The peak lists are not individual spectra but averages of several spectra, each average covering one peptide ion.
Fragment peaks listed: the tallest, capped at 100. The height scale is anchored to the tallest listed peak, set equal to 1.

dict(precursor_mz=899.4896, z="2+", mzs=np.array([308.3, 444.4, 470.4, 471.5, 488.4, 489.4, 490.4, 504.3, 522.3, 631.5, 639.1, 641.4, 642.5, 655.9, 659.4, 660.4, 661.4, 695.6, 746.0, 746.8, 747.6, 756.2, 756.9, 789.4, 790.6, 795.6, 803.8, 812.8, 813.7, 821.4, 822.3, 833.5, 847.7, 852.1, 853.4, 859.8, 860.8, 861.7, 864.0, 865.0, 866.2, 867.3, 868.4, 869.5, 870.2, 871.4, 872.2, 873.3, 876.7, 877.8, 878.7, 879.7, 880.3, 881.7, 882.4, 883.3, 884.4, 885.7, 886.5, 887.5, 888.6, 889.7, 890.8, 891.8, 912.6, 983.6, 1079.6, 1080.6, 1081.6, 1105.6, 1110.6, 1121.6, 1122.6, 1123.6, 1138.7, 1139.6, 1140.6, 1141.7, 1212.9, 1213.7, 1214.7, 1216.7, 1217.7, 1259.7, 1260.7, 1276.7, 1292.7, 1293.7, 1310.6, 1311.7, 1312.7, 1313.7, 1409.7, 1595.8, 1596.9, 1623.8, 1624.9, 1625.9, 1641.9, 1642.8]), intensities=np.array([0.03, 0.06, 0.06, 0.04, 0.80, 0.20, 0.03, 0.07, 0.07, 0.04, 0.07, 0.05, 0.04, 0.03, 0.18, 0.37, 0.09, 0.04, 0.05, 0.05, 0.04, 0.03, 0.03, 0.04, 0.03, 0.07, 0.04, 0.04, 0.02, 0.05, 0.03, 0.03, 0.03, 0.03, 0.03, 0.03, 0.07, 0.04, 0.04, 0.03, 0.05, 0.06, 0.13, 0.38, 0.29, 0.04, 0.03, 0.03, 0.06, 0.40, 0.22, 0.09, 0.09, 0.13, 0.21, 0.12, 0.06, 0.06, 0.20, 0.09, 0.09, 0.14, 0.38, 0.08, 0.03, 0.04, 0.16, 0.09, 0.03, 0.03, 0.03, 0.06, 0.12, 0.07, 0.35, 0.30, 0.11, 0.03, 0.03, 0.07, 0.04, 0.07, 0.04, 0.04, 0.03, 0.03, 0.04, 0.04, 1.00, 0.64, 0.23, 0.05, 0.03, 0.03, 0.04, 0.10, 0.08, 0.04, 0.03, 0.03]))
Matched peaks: 488.4 is y4; 660.4 is y6 +GD; 789.4 is y7 +E; 886.5 is y8 +P; 1139.6 is y10 +PR; 1276.7 is y11 +H; 746.0 is y13++ +TL; 795.6 is y14++ +V; 864.0 is y15++ +H; 308.3 is b3 +AHV; 522.3 is b5 +TL; 659.4 is b6 +H; 912.6 is b8 +PR; 1138.7 is b10 +PE; 1310.6 is b12 +GD; 1409.7 is b13 +V; 1623.8 is b15 +TL; 470.4 is y4-H2O; 868.4 is y8-H2O; 869.5 is y8-NH3; 1122.6 is y10-NH3; 1259.7 is y11-NH3; 504.3 is b5-H2O; 641.4 is b6-H2O; 1292.7 is b12-H2O; 1293.7 is b12-NH3; 1110.6 is a10; 890.8 is parent-H2O++; 489.4 is y4 iso1; 661.4 is y6 iso1; 887.5 is y8 iso1; 1123.6 is y10-NH3 iso1; 1140.6 is y10 iso1; 1260.7 is y11-NH3 iso1; 1311.7 is b12 iso1; 1624.9 is b15 iso1
Proposed peptides:
1. AHVTLHPRPEGDVTLR, 99%
Modifications: none | Formula: C78H128N26O23 | Residues the ladder does not order: T4-L5, P7-R8, G11-D12, T14-L15

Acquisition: Derived from Rattus norvegicus. Acquired with CID fragmentation. The fragment scans are low resolution (about ±0.5 m/z).